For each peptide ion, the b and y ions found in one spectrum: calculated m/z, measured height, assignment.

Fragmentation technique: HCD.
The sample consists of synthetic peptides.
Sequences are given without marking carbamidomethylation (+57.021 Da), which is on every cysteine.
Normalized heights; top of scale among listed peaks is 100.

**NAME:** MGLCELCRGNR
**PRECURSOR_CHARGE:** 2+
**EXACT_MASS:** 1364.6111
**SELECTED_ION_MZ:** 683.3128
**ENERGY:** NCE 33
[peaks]
175.119 | 100 [y1+]; 189.069 | 61 [b2+]; 289.162 | 8 [y2+]; 302.153 | 40 [b3+]; 346.183 | 40 [y3+]; 388.203 | 42 [y6++]; 452.725 | 11 [y7++]; 462.184 | 11 [b4+];
532.740 | 22 [y8++]; 589.282 | 13 [y9++]; 591.227 | 9 [b5+]; 617.793 | 26 [y10++]; 662.315 | 19 [y5+]; 775.399 | 11 [y6+]; 1020.442 | 12 [b8+]; 1191.507 | 28 [b10+]
END

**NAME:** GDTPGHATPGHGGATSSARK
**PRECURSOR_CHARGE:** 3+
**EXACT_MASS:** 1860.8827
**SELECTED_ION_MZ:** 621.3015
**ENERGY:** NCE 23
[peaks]
274.103 | 9 [b3+]; 417.725 | 9 [y9++]; 486.254 | 18 [y10++]; 514.731 | 73 [b11++]; 543.242 | 55 [b12++]; 548.315 | 9 [y5+]; 563.292 | 55 [y12++]; 565.237 | 18 [b6+];
571.752 | 9 [b13++]; 607.271 | 45 [b14++]; 613.815 | 45 [y13++]; 649.334 | 91 [y14++]; 657.795 | 9 [b15++]; 717.863 | 27 [y15++]; 737.321 | 27 [b8+]; 746.374 | 36 [y16++];
777.421 | 27 [y8+]; 794.901 | 100 [y17++]; 834.443 | 64 [y9+]
END

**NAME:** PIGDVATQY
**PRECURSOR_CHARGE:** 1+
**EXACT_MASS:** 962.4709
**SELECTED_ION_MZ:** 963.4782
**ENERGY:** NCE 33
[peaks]
182.081 | 6 [y1+]; 211.144 | 18 [b2+]; 268.166 | 12 [b3+]; 310.140 | 10 [y2+]; 383.193 | 100 [b4+]; 482.261 | 27 [b5+]; 553.298 | 23 [b6+]; 654.346 | 7 [b7+]
END

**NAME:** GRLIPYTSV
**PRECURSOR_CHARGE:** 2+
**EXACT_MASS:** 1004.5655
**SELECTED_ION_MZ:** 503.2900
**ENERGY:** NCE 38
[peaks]
118.086 | 33 [y1+]; 205.118 | 65 [y2+]; 214.130 | 17 [b2+]; 269.179 | 26 [b5++]; 306.166 | 4 [y3+]; 327.214 | 24 [b3+]; 440.298 | 100 [b4+]; 537.351 | 6 [b5+];
566.282 | 2 [y5+]; 700.414 | 44 [b6+]; 801.462 | 11 [b7+]; 888.494 | 5 [b8+]
END

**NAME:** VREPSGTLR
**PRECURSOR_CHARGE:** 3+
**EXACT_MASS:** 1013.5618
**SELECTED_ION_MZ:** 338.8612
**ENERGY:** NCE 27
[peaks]
175.119 | 100 [y1+]; 193.113 | 5 [b3++]; 195.129 | 5 [y3++]; 241.640 | 9 [b4++]; 256.177 | 12 [b2+]; 288.203 | 28 [y2+]; 385.219 | 63 [b3+]; 389.251 | 22 [y3+];
446.272 | 69 [y4+]; 458.254 | 18 [y8++]; 482.272 | 8 [b4+]; 533.304 | 26 [y5+]; 569.304 | 5 [b5+]; 626.326 | 8 [b6+]
END

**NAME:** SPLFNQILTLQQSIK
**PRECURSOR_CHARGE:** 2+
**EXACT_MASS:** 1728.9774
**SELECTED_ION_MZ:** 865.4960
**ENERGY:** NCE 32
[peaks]
147.113 | 13 [y1+]; 185.092 | 41 [b2+]; 260.197 | 6 [y2+]; 298.176 | 66 [b3+]; 347.229 | 20 [y3+]; 445.245 | 24 [b4+]; 475.287 | 20 [y4+]; 559.287 | 19 [b5+];
603.346 | 26 [y5+]; 687.346 | 22 [b6+]; 716.430 | 22 [y6+]; 800.430 | 17 [b7+]; 817.478 | 53 [y7+]; 821.980 | 7 [y14++]; 913.514 | 12 [b8+]; 930.562 | 100 [y8+];
1043.646 | 54 [y9+]; 1171.704 | 22 [y10+]; 1255.704 | 3 [b11+]; 1285.747 | 54 [y11+]; 1432.816 | 34 [y12+]; 1545.900 | 9 [y13+]
END

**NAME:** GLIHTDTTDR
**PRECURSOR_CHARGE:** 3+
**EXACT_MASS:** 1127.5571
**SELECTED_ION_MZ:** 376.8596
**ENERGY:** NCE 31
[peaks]
171.113 | 20 [b2+]; 175.119 | 88 [y1+]; 196.100 | 1 [y3++]; 290.146 | 40 [y2+]; 391.194 | 65 [y3+]; 421.256 | 1 [b4+]; 423.191 | 67 [y7++]; 479.733 | 14 [y8++];
492.241 | 60 [y4+]; 522.303 | 8 [b5+]; 607.268 | 34 [y5+]; 637.330 | 6 [b6+]; 708.316 | 100 [y6+]; 845.375 | 8 [y7+]
END

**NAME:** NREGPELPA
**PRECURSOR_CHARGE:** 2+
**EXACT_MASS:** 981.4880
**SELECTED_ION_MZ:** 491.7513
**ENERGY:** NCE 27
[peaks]
187.108 | 100 [y2+]; 300.192 | 4 [y3+]; 342.159 | 2 [b6++]; 398.701 | 3 [b7++]; 447.227 | 2 [b8++]; 457.215 | 1 [b4+]; 683.311 | 30 [b6+]; 796.395 | 83 [b7+]
END